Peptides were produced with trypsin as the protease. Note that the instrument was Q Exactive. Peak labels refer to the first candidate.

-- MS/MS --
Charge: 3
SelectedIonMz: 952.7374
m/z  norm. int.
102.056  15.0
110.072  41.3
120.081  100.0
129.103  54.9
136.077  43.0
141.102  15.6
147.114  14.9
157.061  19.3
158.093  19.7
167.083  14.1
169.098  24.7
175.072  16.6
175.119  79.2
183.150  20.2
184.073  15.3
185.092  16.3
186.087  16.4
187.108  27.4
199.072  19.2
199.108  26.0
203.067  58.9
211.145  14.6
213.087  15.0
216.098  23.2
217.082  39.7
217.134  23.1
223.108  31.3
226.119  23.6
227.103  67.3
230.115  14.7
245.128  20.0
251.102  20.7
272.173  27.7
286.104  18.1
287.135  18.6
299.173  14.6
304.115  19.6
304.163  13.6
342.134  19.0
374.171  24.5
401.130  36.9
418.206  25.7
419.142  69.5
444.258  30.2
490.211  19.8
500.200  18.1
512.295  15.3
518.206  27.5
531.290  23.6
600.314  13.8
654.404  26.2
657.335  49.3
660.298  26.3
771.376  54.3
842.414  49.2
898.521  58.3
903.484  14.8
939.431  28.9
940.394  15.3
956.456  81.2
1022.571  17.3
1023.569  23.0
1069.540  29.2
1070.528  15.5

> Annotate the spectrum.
{"E immonium": 102.056, "F immonium": 120.081, "Y immonium": 136.077, "y1-NH3": 158.093, "int(VS-H2O)": 169.098, "a2": 175.072, "y1": 175.119, "int(DP-CO)": 185.092, "int(NA)": 186.087, "int(VS)": 187.108, "int(DT-H2O)": 199.072, "int(PE-CO)": 199.108, "b2": 203.067, "int(DP)": 213.087, "int(TN)": 216.098, "int(DT)": 217.082, "int(SY-CO)": 223.108, "int(PE)": 227.103, "int(SY)": 251.102, "b3-H2O": 286.104, "y2-NH3": 287.135, "int(NAL)": 299.173, "b3": 304.115, "y2": 304.163, "int(PEF)": 374.171, "b4-H2O": 401.130, "y3": 418.206, "b4": 419.142, "b5-H2O": 500.200, "b5": 518.206, "y4": 531.290, "y5-H3PO4": 600.314, "y6-H3PO4": 657.335, "int(PEFTNA)": 660.298, "y7-H3PO4": 771.376, "y8-H3PO4": 842.414, "y8": 940.394, "y9-H3PO4": 956.456, "y10-H3PO4": 1069.540}

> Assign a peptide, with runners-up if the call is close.
SDTDVSYFDPEFTNALNANGS[Phospho]LNER, very high

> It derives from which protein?
non-specific serine/threonine protein kinase (stk-10, V5IQP2), residues 632 to 656.

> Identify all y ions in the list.
y1, y2, y3, y4 and y8.